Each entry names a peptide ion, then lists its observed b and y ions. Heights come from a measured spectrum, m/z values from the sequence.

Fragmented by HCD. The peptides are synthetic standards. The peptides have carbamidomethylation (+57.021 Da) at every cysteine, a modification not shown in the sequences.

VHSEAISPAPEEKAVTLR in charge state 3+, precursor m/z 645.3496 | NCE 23
175.1190 2 y1
237.1346 42 b2
324.1666 5 b3
408.7505 3 y7²⁺
453.2092 3 b4
521.7982 21 y9²⁺
524.2463 5 b5
559.3562 4 y5
605.8431 9 y11²⁺
624.2988 3 b12²⁺
637.3304 8 b6
649.3591 18 y12²⁺
687.4512 1 y6
705.9012 8 y13²⁺
724.3624 5 b7
741.4197 10 y14²⁺
773.3990 5 b15²⁺
805.9410 13 y15²⁺
849.4570 100 y16²⁺
892.4523 7 b9
1042.5891 5 y9
1210.6790 2 y11

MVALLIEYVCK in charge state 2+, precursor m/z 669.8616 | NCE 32
147.1128 7 y1
231.1162 81 b2
302.1533 100 b3
307.1435 63 y2
406.2046 33 y6²⁺
406.2119 33 y3
415.2374 24 b4
519.2886 8 y8²⁺
528.3214 8 b5
569.2752 38 y4
641.4055 1 b6
698.3178 45 y5
811.4019 66 y6
924.4859 58 y7
1037.5699 24 y8
1108.6071 59 y9
1207.6755 5 y10

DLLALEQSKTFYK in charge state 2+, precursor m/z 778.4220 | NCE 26
147.1128 27 y1
229.1183 75 b2
310.1761 34 y2
342.2024 79 b3
413.2395 100 b4
457.2445 18 y3
515.7639 2 y8²⁺
526.3235 28 b5
558.2922 30 y4
572.3058 19 y9²⁺
607.8244 66 y10²⁺
655.3661 21 b6
664.3665 88 y11²⁺
686.3872 11 y5
720.9085 34 y12²⁺
773.4192 29 y6
783.4247 9 b7
870.4567 8 b8
901.4778 46 y7
998.5517 6 b9
1030.5204 96 y8
1099.5994 15 b10
1143.6045 80 y9
1214.6416 73 y10
1246.6677 18 b11
1327.7256 11 y11
1409.7311 14 b12

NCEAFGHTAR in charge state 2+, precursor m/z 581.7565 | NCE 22
175.1190 7 y1
246.1561 15 y2
275.0808 100 b2
347.2037 20 y3
380.1985 5 y7²⁺
404.1234 46 b3
444.7198 8 y8²⁺
475.1606 47 b4
484.2627 18 y4
524.7351 60 y9²⁺
541.2841 88 y5
622.2290 18 b5
679.2504 5 b6
688.3525 88 y6
759.3896 69 y7
816.3093 8 b7
888.4323 96 y8
988.3942 6 b9

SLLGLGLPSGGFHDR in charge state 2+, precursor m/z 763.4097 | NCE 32
175.1190 6 y1
201.1234 14 b2
290.1459 2 y2
314.2074 3 b3
371.2289 9 b4
427.2048 2 y3
436.7041 9 y8²⁺
484.3130 3 b5
493.2462 1 y9²⁺
541.3344 7 b6
631.2947 2 y5
663.3517 3 y13²⁺
688.3162 4 y6
775.3482 3 y7
872.4009 100 y8
985.4850 10 y9
1042.5065 38 y10
1155.5906 6 y11
1212.6119 15 y12
1325.6960 4 y13

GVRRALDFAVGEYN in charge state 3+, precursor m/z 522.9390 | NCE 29
133.0608 33 y1
296.1241 9 y2
384.7274 13 b7²⁺
458.2616 1 b8²⁺
493.7802 6 b9²⁺
543.3143 10 b10²⁺
571.8251 13 b11²⁺
636.3464 100 b12²⁺
717.8781 29 b13²⁺
768.4475 2 b7

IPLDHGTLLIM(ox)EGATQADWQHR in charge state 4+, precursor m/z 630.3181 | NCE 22
175.1190 2 y1
211.1441 3 b2
312.1779 2 y2
367.6952 3 b7²⁺
424.2372 14 b8²⁺
440.2365 2 y3
480.7793 33 b9²⁺
482.5457 20 y12³⁺
520.2404 27 y13³⁺
521.2466 7 y8²⁺
537.3213 19 b10²⁺
556.7653 3 y9²⁺
557.9351 15 y14³⁺
585.2759 31 y10²⁺
610.8390 13 b11²⁺
626.3157 33 y4
633.3355 2 b6
649.7972 42 y11²⁺
675.3603 11 b12²⁺
723.3149 100 y12²⁺
741.3427 3 y5
770.0428 15 y20³⁺
779.8570 42 y13²⁺
802.3937 66 y21³⁺
836.3990 10 y14²⁺
847.4672 23 b8
960.5513 32 b9
1073.6354 9 b10